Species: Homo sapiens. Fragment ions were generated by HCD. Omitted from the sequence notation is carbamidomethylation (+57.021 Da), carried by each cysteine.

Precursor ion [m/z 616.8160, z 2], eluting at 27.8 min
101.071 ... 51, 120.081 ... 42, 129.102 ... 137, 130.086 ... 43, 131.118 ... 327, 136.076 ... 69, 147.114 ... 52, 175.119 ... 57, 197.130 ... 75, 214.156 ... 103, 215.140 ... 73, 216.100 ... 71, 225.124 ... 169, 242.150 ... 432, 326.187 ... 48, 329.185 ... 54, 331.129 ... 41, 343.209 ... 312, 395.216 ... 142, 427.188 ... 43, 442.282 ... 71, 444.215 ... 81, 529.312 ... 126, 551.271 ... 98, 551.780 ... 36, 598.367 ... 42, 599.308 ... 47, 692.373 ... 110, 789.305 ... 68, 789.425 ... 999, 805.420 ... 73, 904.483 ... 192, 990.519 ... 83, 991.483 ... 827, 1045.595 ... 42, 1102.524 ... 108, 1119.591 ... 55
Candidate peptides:
- LQSDPYSVPAR 0.99
Modifications: none | Monoisotopic mass: 1231.6197 Da | Intensity explained: 75% | Bonds covered: 8 of 10 | Protein match: Vinculin (VCL, P18206) | Organism: Homo sapiens | Precursor neutral mass: 1231.617 Da | Order not shown by the fragments: L1-Q2, P9-A10
What each peak is: 789.425 [y7] | 991.483 [y9] | 242.150 [b2] | 343.209 [y3] | 225.124 [b2-NH3] | 395.216 [y7^2] | 529.312 [y5] | 692.373 [y6] | 1102.524 [y10-NH3] | 214.156 [a2] | 551.271 [y10-H2O^2] | 444.215 [b4] | 197.130 [int. VP] | 216.100 [int. QS] | 442.282 [y4] | 136.076 [immonium Y] | 175.119 [y1] | 329.185 [b3] | 101.071 [immonium Q] | 326.187 [y3-NH3] | 427.188 [b4-NH3]